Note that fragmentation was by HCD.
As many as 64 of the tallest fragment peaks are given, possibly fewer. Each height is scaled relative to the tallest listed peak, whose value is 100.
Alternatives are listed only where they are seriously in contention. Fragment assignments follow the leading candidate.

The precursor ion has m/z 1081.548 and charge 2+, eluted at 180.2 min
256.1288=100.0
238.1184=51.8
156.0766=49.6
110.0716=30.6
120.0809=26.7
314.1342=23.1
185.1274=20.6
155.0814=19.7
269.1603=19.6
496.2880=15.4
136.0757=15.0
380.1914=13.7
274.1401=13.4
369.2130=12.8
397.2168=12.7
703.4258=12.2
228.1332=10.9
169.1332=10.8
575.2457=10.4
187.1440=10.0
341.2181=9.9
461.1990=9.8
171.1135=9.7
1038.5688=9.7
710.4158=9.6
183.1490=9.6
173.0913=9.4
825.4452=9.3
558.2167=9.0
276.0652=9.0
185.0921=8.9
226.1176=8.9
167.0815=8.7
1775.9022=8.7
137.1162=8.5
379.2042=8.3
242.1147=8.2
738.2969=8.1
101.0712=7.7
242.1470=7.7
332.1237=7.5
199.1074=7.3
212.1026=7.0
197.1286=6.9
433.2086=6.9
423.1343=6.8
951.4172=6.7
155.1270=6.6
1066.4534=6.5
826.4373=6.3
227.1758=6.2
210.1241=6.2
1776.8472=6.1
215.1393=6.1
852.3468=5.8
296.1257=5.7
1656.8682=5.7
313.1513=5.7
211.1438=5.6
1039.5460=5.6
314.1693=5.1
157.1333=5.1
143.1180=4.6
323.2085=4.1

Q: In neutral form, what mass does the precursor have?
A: It comes to 2161.081 Da, via (m/z − 1.00728) × 2.

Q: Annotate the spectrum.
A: {"y1": 156.0766, "y2": 269.1603, "y3": 397.2168, "y4": 496.2880, "y6": 710.4158, "y7": 825.4452, "y9": 1038.5688, "b2": 173.0913, "b3": 274.1401, "y3-NH3": 380.1914, "b2-H2O": 155.0814, "b3-H2O": 256.1288, "b4-H2O": 369.2130, "internal PT-CO": 171.1135, "internal LP-CO": 183.1490, "internal TL-CO": 187.1440, "internal TL-H2O": 197.1286, "internal PT": 199.1074, "internal LP": 211.1438, "internal TL": 215.1393, "internal VQ": 228.1332, "internal PTD-H2O": 296.1257, "internal PTD": 314.1342, "internal LVQ": 341.2181, "internal PTDF": 461.1990, "internal PTDFN": 575.2457, "imm Q": 101.0712, "imm H": 110.0716, "imm F": 120.0809, "imm Y": 136.0757}

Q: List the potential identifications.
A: ATTLPTDFNYNVDTLVQLH
Probability correct: 99%
Other contenders: n/a

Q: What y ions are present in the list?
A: y1, y2, y3, y4, y6, y7 and y9.

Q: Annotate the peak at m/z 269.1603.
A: You are looking at y2 at m/z 269.1603, which corresponds to the last 2 residues (LH), charge 1+.

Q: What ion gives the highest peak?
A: The ion at m/z 256.1288 is b3-H2O, corresponding to the first 3 residues (ATT), charge 1+ after loss of water.

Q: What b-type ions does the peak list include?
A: b2 and b3.